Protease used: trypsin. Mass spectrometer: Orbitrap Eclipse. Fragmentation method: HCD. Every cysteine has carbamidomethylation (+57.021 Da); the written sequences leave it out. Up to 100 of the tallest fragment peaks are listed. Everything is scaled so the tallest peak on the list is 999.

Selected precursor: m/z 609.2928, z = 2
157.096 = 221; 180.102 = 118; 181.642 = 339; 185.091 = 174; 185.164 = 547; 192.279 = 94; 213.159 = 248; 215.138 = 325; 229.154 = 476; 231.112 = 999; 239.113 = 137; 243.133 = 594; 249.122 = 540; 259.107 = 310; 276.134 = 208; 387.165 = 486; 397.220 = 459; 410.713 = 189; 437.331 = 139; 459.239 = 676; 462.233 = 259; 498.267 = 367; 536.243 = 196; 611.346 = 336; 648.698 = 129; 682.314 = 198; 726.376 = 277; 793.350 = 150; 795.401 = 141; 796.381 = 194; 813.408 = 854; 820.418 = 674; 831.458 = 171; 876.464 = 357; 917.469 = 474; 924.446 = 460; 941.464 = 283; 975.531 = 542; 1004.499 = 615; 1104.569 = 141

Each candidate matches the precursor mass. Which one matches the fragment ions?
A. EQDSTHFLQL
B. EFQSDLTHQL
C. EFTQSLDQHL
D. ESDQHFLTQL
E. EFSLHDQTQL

Answer: B, EFQSDLTHQL. Matched b and y ions stand at 0 for A, 6 for B, 2 for C, 0 for D and 1 for E.

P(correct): 99%
Explained peaks:
243.133: y2-NH3
249.122: a2
259.107: b2-H2O
387.165: b3-H2O
397.220: y3
462.233: y8-H2O^2
498.267: y4
611.346: y5
726.376: y6
795.401: y7-H2O
796.381: y7-NH3
813.408: y7
924.446: y8-NH3
941.464: y8